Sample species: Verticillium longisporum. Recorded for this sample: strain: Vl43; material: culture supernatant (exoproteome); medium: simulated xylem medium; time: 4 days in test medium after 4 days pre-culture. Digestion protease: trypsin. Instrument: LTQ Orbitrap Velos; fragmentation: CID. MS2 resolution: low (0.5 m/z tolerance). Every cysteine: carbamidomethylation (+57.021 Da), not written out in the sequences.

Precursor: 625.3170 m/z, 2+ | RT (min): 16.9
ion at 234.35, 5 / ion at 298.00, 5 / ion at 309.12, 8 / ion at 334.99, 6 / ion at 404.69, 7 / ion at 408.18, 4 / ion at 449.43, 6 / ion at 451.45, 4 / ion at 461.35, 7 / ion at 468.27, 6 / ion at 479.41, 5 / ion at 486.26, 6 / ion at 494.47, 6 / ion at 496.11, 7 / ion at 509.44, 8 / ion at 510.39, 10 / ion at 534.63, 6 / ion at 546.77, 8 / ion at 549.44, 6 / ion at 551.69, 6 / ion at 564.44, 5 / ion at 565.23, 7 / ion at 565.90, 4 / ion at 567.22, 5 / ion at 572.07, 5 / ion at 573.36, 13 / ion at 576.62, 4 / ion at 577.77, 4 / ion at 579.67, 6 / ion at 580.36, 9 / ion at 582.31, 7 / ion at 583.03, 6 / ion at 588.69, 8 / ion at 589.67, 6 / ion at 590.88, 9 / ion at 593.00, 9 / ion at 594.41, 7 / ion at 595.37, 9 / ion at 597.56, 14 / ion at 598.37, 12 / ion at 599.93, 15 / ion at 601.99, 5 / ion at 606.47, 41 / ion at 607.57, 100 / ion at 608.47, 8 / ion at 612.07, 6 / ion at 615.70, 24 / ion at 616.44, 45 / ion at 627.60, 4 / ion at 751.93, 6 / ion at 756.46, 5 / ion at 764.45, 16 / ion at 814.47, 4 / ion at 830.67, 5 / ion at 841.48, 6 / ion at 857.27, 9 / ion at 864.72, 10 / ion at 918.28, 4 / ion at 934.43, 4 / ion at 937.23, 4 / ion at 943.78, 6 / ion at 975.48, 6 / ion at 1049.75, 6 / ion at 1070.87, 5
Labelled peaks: nothing assigned
Interpretation: unassigned